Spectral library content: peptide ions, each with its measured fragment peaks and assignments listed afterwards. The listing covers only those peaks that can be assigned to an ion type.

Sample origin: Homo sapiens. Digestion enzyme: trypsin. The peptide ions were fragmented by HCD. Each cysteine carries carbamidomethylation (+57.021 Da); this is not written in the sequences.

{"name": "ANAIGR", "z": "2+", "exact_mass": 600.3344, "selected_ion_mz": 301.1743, "mz_values": [157.133, 158.092, 169.061, 175.119, 185.129, 186.087, 215.114, 232.140, 240.097, 257.124, 299.173, 328.198, 345.224, 399.235, 416.261, 513.278, 530.304], "intensity_values": [6, 17, 25, 16, 3, 41, 18, 92, 5, 11, 1, 1, 49, 1, 100, 25, 23], "annotation": ["AI-CO internal", "a2+", "b2-NH3+", "y1+", "AI internal", "b2+", "y2-NH3+", "y2+", "b3-NH3+", "b3+", "NAI internal", "y3-NH3+", "y3+", "y4-NH3+", "y4+", "y5-NH3+", "y5+"]}
Conf.: very high

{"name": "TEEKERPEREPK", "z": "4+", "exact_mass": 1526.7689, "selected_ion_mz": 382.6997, "mz_values": [112.087, 129.102, 130.086, 147.113, 203.103, 213.088, 226.156, 231.098, 244.166, 347.522, 355.199, 369.690, 373.205, 378.197, 378.448, 390.220, 433.233, 447.746, 456.257, 461.230, 476.249, 476.584, 511.773, 512.272, 520.778, 569.285, 578.293, 584.826, 640.340, 649.349, 755.406], "intensity_values": [6, 100, 20, 30, 56, 13, 17, 30, 75, 9, 6, 7, 7, 28, 32, 14, 13, 7, 26, 10, 9, 9, 11, 13, 68, 17, 12, 55, 9, 19, 12], "annotation": ["imm R-NH3", "y1-H2O+", "y1-NH3+", "y1+", "a2+", "b2-H2O+", "y2-H2O+", "b2+", "y2+", "y8+++", "y3-H2O+", "y6-NH3++", "y3+", "precursor-H2O++++", "precursor-NH3++++", "y9+++", "y10+++", "y7-NH3++", "y7++", "b11+++", "y11+++", "y11+++ isotope", "y8-H2O++", "y8-H2O++ isotope", "y8++", "b9-H2O++", "b9++", "y9++", "y5-H2O+", "y10++", "y6+"]}
Conf.: very high